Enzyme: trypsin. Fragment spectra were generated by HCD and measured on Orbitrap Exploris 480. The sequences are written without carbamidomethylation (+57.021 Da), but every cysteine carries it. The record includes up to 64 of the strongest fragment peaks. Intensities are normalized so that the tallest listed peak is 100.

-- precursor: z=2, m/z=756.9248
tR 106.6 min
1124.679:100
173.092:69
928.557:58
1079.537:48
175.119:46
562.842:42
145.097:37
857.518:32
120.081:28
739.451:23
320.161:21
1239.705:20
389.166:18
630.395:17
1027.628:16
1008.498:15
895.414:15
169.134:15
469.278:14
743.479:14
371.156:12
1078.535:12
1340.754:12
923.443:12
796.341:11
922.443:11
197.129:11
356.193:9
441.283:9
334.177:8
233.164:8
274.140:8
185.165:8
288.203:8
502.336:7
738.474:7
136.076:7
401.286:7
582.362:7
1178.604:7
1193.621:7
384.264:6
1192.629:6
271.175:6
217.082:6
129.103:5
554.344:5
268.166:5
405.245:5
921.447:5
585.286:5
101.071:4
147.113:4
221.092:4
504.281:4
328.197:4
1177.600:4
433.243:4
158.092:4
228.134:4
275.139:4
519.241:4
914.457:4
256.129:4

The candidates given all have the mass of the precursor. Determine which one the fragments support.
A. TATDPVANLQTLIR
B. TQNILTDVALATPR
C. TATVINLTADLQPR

Result: A, TATDPVANLQTLIR.

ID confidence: 99%
Labelled peaks: 101.071 Imm-Q, 145.097 a(2), 158.092 y(1)-17, 169.134 int(PV-28), 173.092 b(2), 175.119 y(1), 197.129 int(PV), 217.082 int(TD), 228.134 int(NL), 256.129 b(3)-18, 268.166 int(PVA), 271.175 y(2)-17, 274.140 b(3), 288.203 y(2), 356.193 int(NLQ), 371.156 b(4)-18, 384.264 y(3)-17, 389.166 b(4), 401.286 y(3), 502.336 y(4), 562.842 y(10)^2, 585.286 b(6), 630.395 y(5), 743.479 y(6), 857.518 y(7), 928.557 y(8), 1027.628 y(9), 1124.679 y(10), 1239.705 y(11), 1340.754 y(12)